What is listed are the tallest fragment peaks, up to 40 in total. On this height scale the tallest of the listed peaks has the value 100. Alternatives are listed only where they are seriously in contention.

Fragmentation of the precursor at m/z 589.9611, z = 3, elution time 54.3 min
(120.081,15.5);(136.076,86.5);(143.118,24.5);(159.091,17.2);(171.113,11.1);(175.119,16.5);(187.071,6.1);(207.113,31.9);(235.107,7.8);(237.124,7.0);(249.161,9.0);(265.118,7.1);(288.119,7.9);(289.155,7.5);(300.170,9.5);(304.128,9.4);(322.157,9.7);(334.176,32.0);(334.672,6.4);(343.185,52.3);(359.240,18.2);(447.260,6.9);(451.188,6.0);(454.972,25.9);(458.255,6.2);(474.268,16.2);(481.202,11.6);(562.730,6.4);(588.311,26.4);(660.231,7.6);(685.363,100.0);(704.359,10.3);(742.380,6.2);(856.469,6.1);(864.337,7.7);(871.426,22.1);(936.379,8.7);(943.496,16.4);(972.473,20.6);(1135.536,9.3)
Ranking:
1. GLYLWYTGEPNDALR	0.99
PTMs: none
Precursor mass error: -0.7 ppm
Explained intensity: 71%
Bonds covered: 11 of 14
From protein: Tetratricopeptide repeat protein 21B (TTC21B, Q7Z4L5)
Species: Homo sapiens
Observed mass: 1766.861 Da
Matched peaks: 136.076 Y immonium | 143.118 a2 | 159.091 W immonium | 171.113 b2 | 175.119 y1 | 187.071 internal GE | 237.124 internal YT-CO | 265.118 internal YT | 288.119 internal TGE | 300.170 internal LW | 334.176 b3 | 334.672 y6-NH3++ | 343.185 y6++ | 359.240 y3 | 447.260 b4 | 474.268 y4 | 588.311 y5 | 685.363 y6 | 871.426 y8 | 972.473 y9 | 1135.536 y10

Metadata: The sample was sourced from Homo sapiens. Proteins were digested with trypsin. Fragmented by HCD.